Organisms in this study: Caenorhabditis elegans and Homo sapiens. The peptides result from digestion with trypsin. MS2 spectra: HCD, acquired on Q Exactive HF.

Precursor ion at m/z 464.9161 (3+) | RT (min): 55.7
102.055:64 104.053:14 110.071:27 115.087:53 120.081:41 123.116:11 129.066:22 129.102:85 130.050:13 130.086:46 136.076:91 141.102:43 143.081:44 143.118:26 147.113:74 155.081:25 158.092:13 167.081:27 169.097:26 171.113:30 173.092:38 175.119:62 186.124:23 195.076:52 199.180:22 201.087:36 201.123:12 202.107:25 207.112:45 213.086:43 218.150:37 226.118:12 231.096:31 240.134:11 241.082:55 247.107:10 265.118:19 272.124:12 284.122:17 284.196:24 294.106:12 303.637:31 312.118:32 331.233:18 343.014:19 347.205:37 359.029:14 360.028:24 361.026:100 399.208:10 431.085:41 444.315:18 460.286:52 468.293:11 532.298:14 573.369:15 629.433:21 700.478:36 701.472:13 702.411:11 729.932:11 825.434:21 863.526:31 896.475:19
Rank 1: EEAAEYAK[Carbamidomethyl]LLAK
ID confidence: 90%
Modified residues: carbamidomethylation on K8 | Mass error: -2.3 ppm | Explained intensity: 34% | Backbone bonds with an ion: 7 of 11 | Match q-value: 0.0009 | Taxon: Homo sapiens | Precursor neutral mass: 1391.726 Da
Peak annotations:
102.055 64 a1
104.053 14 none
110.071 27 none
115.087 53 none
120.081 41 none
123.116 11 none
129.066 22 none
129.102 85 y1-H2O
130.050 13 none
130.086 46 y1-NH3
136.076 91 imm Y
141.102 43 none
143.081 44 none
143.118 26 none
147.113 74 y1
155.081 25 none
158.092 13 none
167.081 27 none
169.097 26 none
171.113 30 none
173.092 38 none
175.119 62 none
186.124 23 none
195.076 52 none
199.180 22 none
201.087 36 none
201.123 12 y2-NH3
202.107 25 none
207.112 45 none
213.086 43 none
218.150 37 y2
226.118 12 none
231.096 31 a2
240.134 11 none
241.082 55 b2-H2O
247.107 10 none
265.118 19 none
272.124 12 int EAA
284.122 17 none
284.196 24 none
294.106 12 none
303.637 31 none
312.118 32 b3-H2O
331.233 18 y3
343.014 19 none
347.205 37 none
359.029 14 none
360.028 24 none
361.026 100 none
399.208 10 none
431.085 41 none
444.315 18 y4
460.286 52 none
468.293 11 none
532.298 14 none
573.369 15 none
629.433 21 y5
700.478 36 y6
701.472 13 none
702.411 11 none
729.932 11 none
825.434 21 none
863.526 31 y7
896.475 19 none